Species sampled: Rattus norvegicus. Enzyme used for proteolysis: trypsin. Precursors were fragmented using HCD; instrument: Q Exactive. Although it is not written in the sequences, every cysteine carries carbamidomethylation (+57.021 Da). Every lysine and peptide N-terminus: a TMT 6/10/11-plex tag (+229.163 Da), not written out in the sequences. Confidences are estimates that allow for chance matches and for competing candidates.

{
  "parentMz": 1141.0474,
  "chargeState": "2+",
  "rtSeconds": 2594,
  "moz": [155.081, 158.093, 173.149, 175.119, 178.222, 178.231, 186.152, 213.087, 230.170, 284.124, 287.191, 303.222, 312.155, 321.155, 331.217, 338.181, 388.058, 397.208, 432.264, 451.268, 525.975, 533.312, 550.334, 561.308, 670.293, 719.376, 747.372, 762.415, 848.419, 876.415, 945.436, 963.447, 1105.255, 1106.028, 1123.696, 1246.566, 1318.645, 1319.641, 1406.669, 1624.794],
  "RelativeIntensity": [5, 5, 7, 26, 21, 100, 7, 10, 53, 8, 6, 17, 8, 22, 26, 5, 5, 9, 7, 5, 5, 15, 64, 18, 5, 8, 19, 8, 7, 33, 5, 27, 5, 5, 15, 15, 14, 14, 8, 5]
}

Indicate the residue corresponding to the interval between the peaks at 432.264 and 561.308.
A difference of 129.044 is observed; it matches glutamate (E), residue mass 129.043.

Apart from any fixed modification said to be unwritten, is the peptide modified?
The answer is no.

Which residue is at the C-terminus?
That is arginine (R).

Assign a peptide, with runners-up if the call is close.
{"TTEGEESPGELCPDVLYR": "99%"}

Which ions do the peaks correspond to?
internal PG: 155.08
y1-NH3+: 158.09
y1+: 175.12
internal PD: 213.09
cleaved tag: 230.17
internal PGE: 284.12
a1+: 303.22
internal PDV: 312.16
y2-NH3+: 321.16
b1+: 331.22
y2+: 338.18
internal PGEL: 397.21
b2+: 432.26
y3+: 451.27
a3+: 533.31
y4+: 550.33
b3+: 561.31
a5+: 719.38
b5+: 747.37
y6+: 762.42
a6+: 848.42
b6+: 876.42
b7-H2O+: 945.44
b7+: 963.45
b10+: 1246.57
y11+: 1318.65
y11+ 13C: 1319.64